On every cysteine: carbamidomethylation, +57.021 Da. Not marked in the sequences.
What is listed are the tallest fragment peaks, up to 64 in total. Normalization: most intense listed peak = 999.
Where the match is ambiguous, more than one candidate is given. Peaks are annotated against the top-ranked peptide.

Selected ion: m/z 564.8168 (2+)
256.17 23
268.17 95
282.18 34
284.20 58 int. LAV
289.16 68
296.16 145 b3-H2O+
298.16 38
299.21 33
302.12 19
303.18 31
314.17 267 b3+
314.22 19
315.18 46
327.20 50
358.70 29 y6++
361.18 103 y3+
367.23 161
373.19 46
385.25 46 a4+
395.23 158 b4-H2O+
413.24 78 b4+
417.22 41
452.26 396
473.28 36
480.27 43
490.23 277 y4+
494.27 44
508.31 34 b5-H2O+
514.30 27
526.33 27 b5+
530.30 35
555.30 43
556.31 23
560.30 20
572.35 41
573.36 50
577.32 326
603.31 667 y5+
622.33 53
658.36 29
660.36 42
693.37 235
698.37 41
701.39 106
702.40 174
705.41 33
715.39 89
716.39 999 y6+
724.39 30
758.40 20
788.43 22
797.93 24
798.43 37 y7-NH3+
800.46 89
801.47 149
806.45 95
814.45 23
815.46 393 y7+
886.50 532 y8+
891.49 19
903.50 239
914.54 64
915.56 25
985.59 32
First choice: ELAVLLEEGR, almost certain, 99%
PTMs: none
Theoretical neutral mass: 1127.6186 Da
Precursor mass error: +0.4 ppm
Share of listed intensity explained: 53%
Backbone bonds with an ion: 6 of 9
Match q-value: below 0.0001
Taxon: Myxococcus xanthus
Measured neutral mass: 1127.619 Da
Residues the ladder does not order: E1-L2, E8-R10
Another precursor seems to contribute: LLPLAQGYVR [z=2] - 494.27 -> y4+ | 622.33 -> y5+ | 693.37 -> y6+ | 806.45 -> y7+ | 903.50 -> y8+

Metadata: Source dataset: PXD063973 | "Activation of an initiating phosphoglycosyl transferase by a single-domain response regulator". Species sampled: Myxococcus xanthus DK 1622. Conditions of this sample: strain: DK1622 background; material: cells. Proteolysis was carried out with trypsin. Fragmentation: HCD; instrument: Orbitrap Exploris 480.